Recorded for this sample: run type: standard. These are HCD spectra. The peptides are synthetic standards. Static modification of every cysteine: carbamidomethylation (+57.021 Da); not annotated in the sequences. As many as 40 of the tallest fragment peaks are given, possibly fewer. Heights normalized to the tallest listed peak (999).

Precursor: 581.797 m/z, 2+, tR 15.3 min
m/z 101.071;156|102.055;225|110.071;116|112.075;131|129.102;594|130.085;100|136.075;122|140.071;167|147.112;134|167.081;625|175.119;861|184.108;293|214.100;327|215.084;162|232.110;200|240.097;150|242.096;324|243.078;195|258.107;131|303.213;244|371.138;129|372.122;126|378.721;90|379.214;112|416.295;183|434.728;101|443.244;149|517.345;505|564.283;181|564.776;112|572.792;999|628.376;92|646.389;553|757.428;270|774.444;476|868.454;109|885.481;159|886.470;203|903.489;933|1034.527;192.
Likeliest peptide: QMEQETLKR
Chance of being right: 99%
Modified residues: none; Formula: C47H83N15O17S; Measured neutral mass: 1161.579 Da; Stretches of unproven order: none
Annotated peaks:
101.071 → a1
102.055 → immonium E
175.119 → y1
232.110 → a2
240.097 → int. EQ-H2O
242.096 → b2-H2O
243.078 → b2-NH3
258.107 → int. EQ
303.213 → y2
371.138 → b3-H2O
372.122 → b3-NH3
378.721 → y6-H2O²⁺
379.214 → y6-NH3²⁺
416.295 → y3
443.244 → y7-H2O²⁺
517.345 → y4
572.792 → prec-H2O²⁺
628.376 → y5-H2O
646.389 → y5
774.444 → y6
885.481 → y7-H2O
903.489 → y7
1034.527 → y8